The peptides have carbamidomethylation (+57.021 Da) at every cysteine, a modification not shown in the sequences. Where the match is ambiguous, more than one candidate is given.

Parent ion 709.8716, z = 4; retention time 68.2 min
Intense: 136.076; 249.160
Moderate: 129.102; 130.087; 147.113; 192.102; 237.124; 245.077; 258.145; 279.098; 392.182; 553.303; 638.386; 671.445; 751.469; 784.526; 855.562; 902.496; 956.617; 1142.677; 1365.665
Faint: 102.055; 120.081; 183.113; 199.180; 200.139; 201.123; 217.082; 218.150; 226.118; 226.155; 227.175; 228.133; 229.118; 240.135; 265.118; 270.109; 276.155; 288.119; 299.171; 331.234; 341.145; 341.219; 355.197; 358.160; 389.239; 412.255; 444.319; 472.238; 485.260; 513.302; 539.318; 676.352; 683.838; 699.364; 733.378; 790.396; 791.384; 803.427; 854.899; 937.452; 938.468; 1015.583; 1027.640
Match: YTPKEIAVLLDEVGGADKFNTGEIEK
Match probability: 90%
Mods: none
Elemental formula: C127H202N30O43
Calculated mass: 2835.4542 Da
Mass error: +1.1 ppm
From protein: Cytoplasmic filament protein A (cfpA, Q9RR47)
Neutral mass: 2835.457 Da
Residues whose order the peaks leave open: Y1-T2, P3-A7, D11-V13, G14-K18, T21-E23
Annotated peaks:
y1 147.11
y2 276.16
y3 389.24
y6 676.35
y7 790.40
y8 937.45
y13 1365.67
y16²⁺ 854.90
b2 265.12
b7 803.43
b8 902.50
b9 1015.58
y1-H2O 129.10
y1-NH3 130.09
y2-H2O 258.15
a2 237.12
internal TGE-H2O 270.11
internal TGE 288.12
internal PKE 355.20
internal LDE 358.16
internal PKEIA 539.32
internal PKEIAV 638.39
imm. E 102.06
imm. F 120.08
imm. Y 136.08
Probable co-eluting peptide: LYDATAINILLAK, 2+, precursor 709.92. Ions: y2 218.15, y3 331.23, b3 392.18, y4 444.32, y6 671.45, y7 784.53, y8 855.56, y9 956.62, y11 1142.68

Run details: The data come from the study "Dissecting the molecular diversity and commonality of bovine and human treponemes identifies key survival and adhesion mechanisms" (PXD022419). Experimental condition: material: cell pellet. The peptides result from digestion with trypsin. Data were collected on Q Exactive.